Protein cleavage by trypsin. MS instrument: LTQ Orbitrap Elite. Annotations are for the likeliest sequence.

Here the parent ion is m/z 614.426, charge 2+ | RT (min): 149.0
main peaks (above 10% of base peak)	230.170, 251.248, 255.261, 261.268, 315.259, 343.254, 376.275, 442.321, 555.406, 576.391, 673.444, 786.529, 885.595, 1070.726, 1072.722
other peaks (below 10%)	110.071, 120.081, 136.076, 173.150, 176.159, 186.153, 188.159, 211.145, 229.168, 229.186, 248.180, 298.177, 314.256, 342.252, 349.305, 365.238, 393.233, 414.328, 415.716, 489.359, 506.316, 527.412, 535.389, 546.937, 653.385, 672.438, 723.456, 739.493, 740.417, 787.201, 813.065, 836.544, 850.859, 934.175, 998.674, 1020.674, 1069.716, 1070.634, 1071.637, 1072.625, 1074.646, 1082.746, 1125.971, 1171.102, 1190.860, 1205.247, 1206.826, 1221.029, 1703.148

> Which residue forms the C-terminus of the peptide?
Lysine (K)

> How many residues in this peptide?
Peptide length = 7 residues.

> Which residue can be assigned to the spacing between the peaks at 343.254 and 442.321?
Subtraction gives 99.067, which matches the residue mass of valine (V) (99.068).

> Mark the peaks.
230.170: whole tag | 298.177: int(LPS) | 315.259: a1 | 343.254: b1 | 376.275: y1 | 414.328: a2 | 442.321: b2 | 489.359: y2 | 527.412: a3 | 555.406: b3 | 576.391: y3 | 673.444: y4 | 739.493: b5 | 786.529: y5 | 885.595: y6

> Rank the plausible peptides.
[TMT6plex]-IVLPSLK[TMT6plex]
How sure: confident

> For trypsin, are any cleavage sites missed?
Count: 0.